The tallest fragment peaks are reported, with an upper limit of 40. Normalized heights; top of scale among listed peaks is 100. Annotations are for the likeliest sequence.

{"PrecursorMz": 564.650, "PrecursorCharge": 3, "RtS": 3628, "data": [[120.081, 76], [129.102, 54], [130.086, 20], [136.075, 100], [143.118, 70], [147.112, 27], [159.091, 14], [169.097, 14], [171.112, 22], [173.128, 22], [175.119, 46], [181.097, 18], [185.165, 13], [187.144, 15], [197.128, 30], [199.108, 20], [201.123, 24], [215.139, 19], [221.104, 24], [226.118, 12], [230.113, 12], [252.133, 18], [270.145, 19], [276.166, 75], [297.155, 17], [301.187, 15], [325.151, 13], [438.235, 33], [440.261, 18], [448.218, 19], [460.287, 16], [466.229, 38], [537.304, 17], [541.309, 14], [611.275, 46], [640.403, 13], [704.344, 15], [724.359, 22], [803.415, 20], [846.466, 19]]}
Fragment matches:
y1: 175.119
y2: 276.166
y5: 611.275
y6: 724.359
b1: 171.112
b5: 640.403
a1: 143.118
prec++: 846.466
immonium Y: 136.075
Top hit: (+57.02)-IKELVVTQLGYDTR - very low, 35%
Precursor neutral mass: 1690.928 Da

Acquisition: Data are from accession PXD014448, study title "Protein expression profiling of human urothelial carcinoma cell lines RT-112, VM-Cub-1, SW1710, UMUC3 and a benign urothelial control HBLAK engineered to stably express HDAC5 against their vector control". Sample source (organism): Homo sapiens. Sample details: strain: SW1710; material: cultured cells; genotype: HDAC5 overexpression (lentiviral); health: urothelial carcinoma; medium: DMEM GlutaMAX with 10% fetal calf serum. The protease here was trypsin. Spectra from Q Exactive, fragmentation method HCD.